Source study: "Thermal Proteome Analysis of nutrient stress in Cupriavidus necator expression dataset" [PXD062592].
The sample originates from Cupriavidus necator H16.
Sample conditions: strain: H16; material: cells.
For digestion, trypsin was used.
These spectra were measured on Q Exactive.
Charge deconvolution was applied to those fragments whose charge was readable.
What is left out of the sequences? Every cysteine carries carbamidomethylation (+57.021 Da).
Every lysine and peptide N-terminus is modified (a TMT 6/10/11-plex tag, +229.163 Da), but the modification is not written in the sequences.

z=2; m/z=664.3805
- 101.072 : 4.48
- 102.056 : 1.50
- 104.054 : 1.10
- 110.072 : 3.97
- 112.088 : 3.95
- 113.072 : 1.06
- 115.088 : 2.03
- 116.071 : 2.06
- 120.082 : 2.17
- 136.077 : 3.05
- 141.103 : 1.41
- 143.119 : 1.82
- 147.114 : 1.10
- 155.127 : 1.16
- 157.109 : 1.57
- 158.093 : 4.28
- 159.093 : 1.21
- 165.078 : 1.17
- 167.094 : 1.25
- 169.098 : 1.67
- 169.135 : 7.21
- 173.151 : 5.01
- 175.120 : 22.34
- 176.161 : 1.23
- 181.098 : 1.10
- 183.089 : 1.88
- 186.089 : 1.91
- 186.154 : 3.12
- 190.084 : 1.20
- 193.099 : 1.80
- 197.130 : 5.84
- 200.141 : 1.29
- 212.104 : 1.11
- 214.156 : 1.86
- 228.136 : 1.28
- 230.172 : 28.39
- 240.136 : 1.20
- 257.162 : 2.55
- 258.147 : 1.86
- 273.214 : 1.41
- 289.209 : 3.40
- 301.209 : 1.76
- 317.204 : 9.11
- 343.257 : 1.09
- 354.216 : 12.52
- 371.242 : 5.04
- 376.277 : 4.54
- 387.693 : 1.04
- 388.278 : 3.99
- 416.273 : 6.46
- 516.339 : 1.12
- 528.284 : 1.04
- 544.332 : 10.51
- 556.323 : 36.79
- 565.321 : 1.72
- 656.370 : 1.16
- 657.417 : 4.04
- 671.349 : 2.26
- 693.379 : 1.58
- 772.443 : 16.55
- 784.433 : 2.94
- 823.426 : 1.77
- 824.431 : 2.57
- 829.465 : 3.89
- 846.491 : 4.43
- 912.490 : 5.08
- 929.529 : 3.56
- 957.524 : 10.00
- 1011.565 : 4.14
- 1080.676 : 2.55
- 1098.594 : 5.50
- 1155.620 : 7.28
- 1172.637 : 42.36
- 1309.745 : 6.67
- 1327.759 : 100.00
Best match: SVQLDGQPVR
Match probability: 99%
Lower-ranked matches: none in contention
PTMs: only the fixed ones
Theoretical neutral mass: 1326.7459 Da
Share of listed intensity explained: 67%
Backbone bonds with an ion: 8 of 9
Protein: Glucose-6-phosphate isomerase (pgi, A0AAE5ZDN8)
Measured neutral mass: 1326.746 Da
Order taken from the database: P8-V9
Annotation:
| m/z | ion |
|---|---|
| 1327.759 | p |
| 556.323 | y5 |
| 230.172 | cleaved tag |
| 175.120 | y1 |
| 772.443 | b5 |
| 354.216 | y3-NH3 |
| 544.332 | b3 |
| 957.524 | b7 |
| 317.204 | b1 |
| 416.273 | b2 |
| 912.490 | y8 |
| 371.242 | y3 |
| 101.072 | immonium Q |
| 158.093 | y1-NH3 |
| 1011.565 | y9 |
| 657.417 | b4 |
| 388.278 | a2 |
| 112.088 | immonium R-NH3 |
| 829.465 | b6 |
| 929.529 | a7 |
| 289.209 | a1 |
| 784.433 | y7 |
| 257.162 | y2-NH3 |
| 671.349 | y6 |
| 157.109 | y1-H2O |
| 516.339 | a3 |